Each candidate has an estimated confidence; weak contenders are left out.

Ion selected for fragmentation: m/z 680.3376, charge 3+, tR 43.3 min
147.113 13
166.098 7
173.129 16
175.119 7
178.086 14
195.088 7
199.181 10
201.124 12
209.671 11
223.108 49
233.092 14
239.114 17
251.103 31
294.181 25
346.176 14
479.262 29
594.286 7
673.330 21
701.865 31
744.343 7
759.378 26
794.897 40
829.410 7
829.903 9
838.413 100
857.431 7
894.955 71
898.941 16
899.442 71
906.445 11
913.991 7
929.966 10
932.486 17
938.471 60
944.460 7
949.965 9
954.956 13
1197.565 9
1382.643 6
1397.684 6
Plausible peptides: {"YSLSADWQRPLQDGQFK": "high"}
PTMs: none
Chemical formula: C92H135N25O28
Theoretical neutral mass: 2037.9908 Da
Share of listed intensity explained: 69%
Bond coverage: 11 of 16
Residues whose order the peaks leave open: W7-R9, P10-Q12, G14-Q15
Explained peaks:
147.113 13 y1
166.098 7 ?
173.129 16 int SL-CO
175.119 7 ?
178.086 14 ?
195.088 7 ?
199.181 10 ?
201.124 12 int SL
209.671 11 ?
223.108 49 a2
233.092 14 b2-H2O
239.114 17 ?
251.103 31 b2
294.181 25 y2
346.176 14 b3-H2O
479.262 29 y4
594.286 7 y5
673.330 21 ?
701.865 31 y11(2+)
744.343 7 ?
759.378 26 y12(2+)
794.897 40 y13(2+)
829.410 7 y14-H2O(2+)
829.903 9 y14-NH3(2+)
838.413 100 y14(2+)
857.431 7 ?
894.955 71 y15(2+)
898.941 16 ?
899.442 71 ?
906.445 11 ?
913.991 7 ?
929.966 10 y16-NH3(2+)
932.486 17 y8
938.471 60 y16(2+)
944.460 7 ?
949.965 9 ?
954.956 13 ?
1197.565 9 ?
1382.643 6 ?
1397.684 6 ?

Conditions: Taxonomy: Cupriavidus necator H16. Conditions of this sample: strain: H16 (DSM 428); genome: GCA_000009285.2; material: whole cells; setting: chemostat steady state; medium: minimal medium, ammonium limitation (fructose carbon source); dilution rate: 0.20 per hour. Digestion protease: trypsin. Instrument and fragmentation method: Q Exactive HF, HCD.